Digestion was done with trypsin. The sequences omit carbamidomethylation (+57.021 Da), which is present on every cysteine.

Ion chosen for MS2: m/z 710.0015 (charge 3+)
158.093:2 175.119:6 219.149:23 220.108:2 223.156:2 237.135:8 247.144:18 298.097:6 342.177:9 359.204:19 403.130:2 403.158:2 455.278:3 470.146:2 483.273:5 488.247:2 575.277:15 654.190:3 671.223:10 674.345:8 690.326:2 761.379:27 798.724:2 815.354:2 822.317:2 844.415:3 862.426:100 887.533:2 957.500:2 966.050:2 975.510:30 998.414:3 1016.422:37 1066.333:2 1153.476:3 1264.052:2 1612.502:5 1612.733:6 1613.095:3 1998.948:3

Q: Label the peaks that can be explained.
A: [(175.119, "y1 +R"), (359.204, "y3 +PS"), (488.247, "y4 +E"), (575.277, "y5 +S"), (674.345, "y6 +V"), (761.379, "y7 +S"), (862.426, "y8 +T"), (975.510, "y9 +L"), (247.144, "b2 +VF"), (483.273, "b4 +VH"), (815.354, "b7 +CGD"), (1016.422, "b9 +SN"), (1153.476, "b10 +H"), (158.093, "y1-NH3"), (342.177, "y3-NH3"), (844.415, "y8-H2O"), (957.500, "y9-H2O"), (998.414, "b9-H2O"), (219.149, "a2"), (455.278, "a4"), (237.135, "internal VH"), (298.097, "internal HC"), (470.146, "internal HCGD")]

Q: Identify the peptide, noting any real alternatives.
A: {"VFVHCGDSNHLTSVSEPSR": 0.99}

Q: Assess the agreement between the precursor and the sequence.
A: Calculation gives m/z 710.0007, hence an error of +1.1 ppm.

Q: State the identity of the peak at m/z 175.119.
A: Peak at m/z 175.119, assigned y1: the last residue (R), charge 1+.

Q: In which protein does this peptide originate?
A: Glucosidase 2 subunit beta (A0A3Q0KLU8), residues 404 to 422.

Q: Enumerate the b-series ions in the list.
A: b2, b4, b7, b9 and b10.